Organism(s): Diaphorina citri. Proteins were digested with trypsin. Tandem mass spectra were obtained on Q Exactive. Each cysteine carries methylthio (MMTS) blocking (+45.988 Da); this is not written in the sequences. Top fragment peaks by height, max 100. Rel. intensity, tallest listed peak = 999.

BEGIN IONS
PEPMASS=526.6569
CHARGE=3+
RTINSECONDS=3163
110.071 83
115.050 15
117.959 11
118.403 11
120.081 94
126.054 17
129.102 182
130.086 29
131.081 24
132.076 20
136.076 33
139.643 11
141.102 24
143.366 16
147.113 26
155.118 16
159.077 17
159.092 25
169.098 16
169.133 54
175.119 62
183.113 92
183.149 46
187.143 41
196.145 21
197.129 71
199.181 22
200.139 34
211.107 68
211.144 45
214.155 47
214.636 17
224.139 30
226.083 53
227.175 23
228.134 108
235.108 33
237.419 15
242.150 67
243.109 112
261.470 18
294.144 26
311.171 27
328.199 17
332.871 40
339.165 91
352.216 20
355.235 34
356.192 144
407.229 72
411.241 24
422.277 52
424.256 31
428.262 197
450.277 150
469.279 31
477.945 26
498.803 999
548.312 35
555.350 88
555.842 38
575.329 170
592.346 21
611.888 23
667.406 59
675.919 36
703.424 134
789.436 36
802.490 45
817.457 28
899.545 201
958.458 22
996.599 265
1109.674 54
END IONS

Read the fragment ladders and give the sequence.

Precursor (3+) at m/z 526.6569: neutral mass 1576.949 Da.

y ladder, read from the C-terminal end, beginning with water plus a proton (19.018):
y1 175.119: +156.101 = R
y(n) 428.262: +253.143 = a gap that fits P + R (order open)
y(n) 575.329: +147.067 = F
y(n) 703.424: +128.095 = K
y(n) 802.490: +99.066 = V
y(n) 899.545: +97.055 = P
y(n) 996.599: +97.054 = P
y(n) 1109.674: +113.075 = L/I
Last y -> MH+ (whole peptide): 468.28 = a gap, left open

b series read N-terminus first; origin at a proton (1.007):
b2 228.134: +227.127 = a gap that fits A + R, or L/I + N, or Q + V (order open)
b3 356.192: +128.058 = Q
b4 469.279: +113.087 = L/I

Reading, N- to C-terminus: <gap 227.127>QLLPPVKF<gap 253.143>R (unresolved stretches are given as masses). Each L may be isoleucine.

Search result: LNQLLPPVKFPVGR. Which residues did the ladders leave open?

227.127 Da is LN, whose residues add up to 227.127.
253.143 Da is PVG, whose residues add up to 253.143.
Total: 1576.945 Da calculated, 1576.949 Da from the precursor.

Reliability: 0.99
What each peak is: y1 +R = 175.119, y4 +PVG = 428.262, y4++ = 214.636, y5 +F = 575.329, y6 +K = 703.424, y6++ = 352.216, y7 +V = 802.490, y8 +P = 899.545, y8++ = 450.277, y9 +P = 996.599, y9++ = 498.803, y10 +L = 1109.674, y10++ = 555.350, y11++ +L = 611.888, y12++ +Q = 675.919, b2 +LN = 228.134, b3 +Q = 356.192, b4 +L = 469.279, y12-NH3++ = 667.406, b2-NH3 = 211.107, b3-NH3 = 339.165, a2 = 200.139, a3 = 328.199, int. PV-CO = 169.133, int. LP-CO = 183.149, int. PV = 197.129, int. LL-CO = 199.181, int. LP = 211.144, int. QL-CO = 214.155, int. LL = 227.175, int. QL = 242.150, int. NQ = 243.109, int. QLL = 355.235, int. PPVK = 422.277, imm. F = 120.081